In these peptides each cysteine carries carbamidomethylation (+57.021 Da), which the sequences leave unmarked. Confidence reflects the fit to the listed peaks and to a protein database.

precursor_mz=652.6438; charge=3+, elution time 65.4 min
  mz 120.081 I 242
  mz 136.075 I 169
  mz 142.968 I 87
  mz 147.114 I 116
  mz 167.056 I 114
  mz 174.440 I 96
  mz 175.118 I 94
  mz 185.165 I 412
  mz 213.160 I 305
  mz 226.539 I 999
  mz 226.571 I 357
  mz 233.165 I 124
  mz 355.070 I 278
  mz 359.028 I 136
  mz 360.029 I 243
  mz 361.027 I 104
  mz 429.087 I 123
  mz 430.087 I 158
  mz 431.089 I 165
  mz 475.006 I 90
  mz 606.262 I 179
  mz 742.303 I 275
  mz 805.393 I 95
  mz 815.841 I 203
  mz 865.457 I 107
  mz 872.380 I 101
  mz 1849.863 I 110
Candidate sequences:
1) VILFGDDFDEAKAECAR	high, 90%
Modified residues: only the fixed ones; Elemental formula: C85H130N22O29S; Calculated mass: 1954.9095 Da; Error: +0.0 ppm; Matched intensity: 35%; Cleavages seen: 6 of 16; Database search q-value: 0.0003; From protein: Threonine dehydratase (FOMPIDRAFT_1113583, S8EK27); Location: 151-167; Observed mass: 1954.910 Da; Residues the ladder does not order: V1-I2, G5-E10, A11-K12, A13-A16
Labelled peaks:
120.081  F immonium
175.118  y1+
185.165  a2+
213.160  b2+
606.262  y5+
742.303  y13++
805.393  y7+
815.841  y14++
872.380  y15++

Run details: Material from Fomitopsis pinicola was analysed. Digestion of the proteins employed trypsin. Acquired on Orbitrap Exploris 480.